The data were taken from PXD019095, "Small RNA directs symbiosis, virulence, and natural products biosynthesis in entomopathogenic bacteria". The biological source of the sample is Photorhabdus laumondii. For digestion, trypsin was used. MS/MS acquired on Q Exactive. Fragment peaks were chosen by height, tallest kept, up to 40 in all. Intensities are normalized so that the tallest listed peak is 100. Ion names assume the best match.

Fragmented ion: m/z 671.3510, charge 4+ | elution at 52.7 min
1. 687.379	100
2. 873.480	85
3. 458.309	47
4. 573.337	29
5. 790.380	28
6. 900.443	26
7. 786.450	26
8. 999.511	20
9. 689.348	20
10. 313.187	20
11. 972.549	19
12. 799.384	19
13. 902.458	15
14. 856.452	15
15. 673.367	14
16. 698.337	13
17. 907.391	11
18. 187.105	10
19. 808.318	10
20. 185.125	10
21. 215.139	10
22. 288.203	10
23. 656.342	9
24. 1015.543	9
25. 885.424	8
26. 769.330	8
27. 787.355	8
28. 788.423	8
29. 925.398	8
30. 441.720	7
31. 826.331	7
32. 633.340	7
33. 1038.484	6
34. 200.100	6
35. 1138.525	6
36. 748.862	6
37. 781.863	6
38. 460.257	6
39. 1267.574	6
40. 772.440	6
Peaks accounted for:
m/z 288.203: y2 +IR
m/z 458.309: y4 +GI
m/z 573.337: y5 +D
m/z 687.379: y6 +N
m/z 786.450: y7 +V
m/z 873.480: y8 +S
m/z 972.549: y9 +V
m/z 313.187: b3 +IAQ
m/z 460.257: b4 +F
m/z 673.367: b6 +NV
m/z 772.440: b7 +V
m/z 748.862: b14^2+
m/z 799.384: b15^2+ +T
m/z 856.452: y8-NH3
m/z 656.342: b6-NH3
m/z 790.380: b15-H2O^2+
m/z 187.105: internal VS
m/z 200.100: internal AQ
m/z 215.139: internal TI
Interpretation: IAQFNVVSEAHNEGTIVSVNDGIIR
Estimated probability: 99%
Elemental formula: C116H188N34O39
Precursor error: -0.9 ppm
Bond coverage: 13 of 24
Species: Photorhabdus laumondii
Neutral mass: 2681.375 Da
Order not shown by the fragments: I1-Q3, N5-V6, S8-G14, G22-I23, I24-R25
Probably mixed in: DRVEDATLVLNVGDAVEAK, charge 3, m/z 672.02; its peaks: y7 689.348, b7 787.355, y8 788.423, b8 900.443, y9 902.458, b9 999.511, y10 1015.543